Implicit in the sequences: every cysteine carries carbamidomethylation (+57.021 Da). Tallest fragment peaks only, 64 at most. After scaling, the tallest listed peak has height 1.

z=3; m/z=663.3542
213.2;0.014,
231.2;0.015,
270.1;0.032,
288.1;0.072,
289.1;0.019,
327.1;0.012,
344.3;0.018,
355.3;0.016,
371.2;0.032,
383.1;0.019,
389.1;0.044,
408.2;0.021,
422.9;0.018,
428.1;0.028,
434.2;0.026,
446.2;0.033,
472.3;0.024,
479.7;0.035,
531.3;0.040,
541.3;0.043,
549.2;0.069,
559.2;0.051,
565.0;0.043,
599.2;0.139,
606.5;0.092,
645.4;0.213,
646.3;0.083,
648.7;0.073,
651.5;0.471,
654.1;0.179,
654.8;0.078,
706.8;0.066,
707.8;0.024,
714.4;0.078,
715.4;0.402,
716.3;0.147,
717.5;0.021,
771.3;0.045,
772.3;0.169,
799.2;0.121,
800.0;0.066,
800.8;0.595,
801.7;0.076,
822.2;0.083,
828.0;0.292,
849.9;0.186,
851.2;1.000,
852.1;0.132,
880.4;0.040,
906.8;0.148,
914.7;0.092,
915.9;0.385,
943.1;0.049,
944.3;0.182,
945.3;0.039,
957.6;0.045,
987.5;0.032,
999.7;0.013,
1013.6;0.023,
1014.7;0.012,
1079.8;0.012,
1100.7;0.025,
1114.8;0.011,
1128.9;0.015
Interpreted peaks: y16 2+ = 851.2, y15 2+ = 800.8, y7 = 715.4, y17 2+ = 915.9, y18 2+ = 944.3, y14 2+ = 772.3, y17-H2O 2+ = 906.8, y7 isotope = 716.3, b8-H2O = 799.2, b3 = 288.1, b6 = 559.2, y9 = 957.6, b4 = 389.1, b6-H2O = 541.3, b5 = 446.2, b3-H2O = 270.1, b4-H2O = 371.2, b5-H2O = 428.1, y4 = 408.2
First choice: TGETGIEETILEGHLGVTK(+4) [very high, 99%]
PTMs: a SILAC label on K19; Precursor error: -0.2 ppm; Share of listed intensity explained: 53%; Cleavages seen: 9 of 18; Measured neutral mass: 1987.041 Da; Order not fixed by the main ion series: E7-I10, L11-E12, G13-L15, G16-K19

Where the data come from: organism=Homo sapiens. Sample details: strain: Flp-In T-REx 293; material: cells; time: 3 h induction. The proteins had been digested by trypsin. Spectra from LTQ Orbitrap Elite. Expect fragment mass errors of up to 0.5 m/z.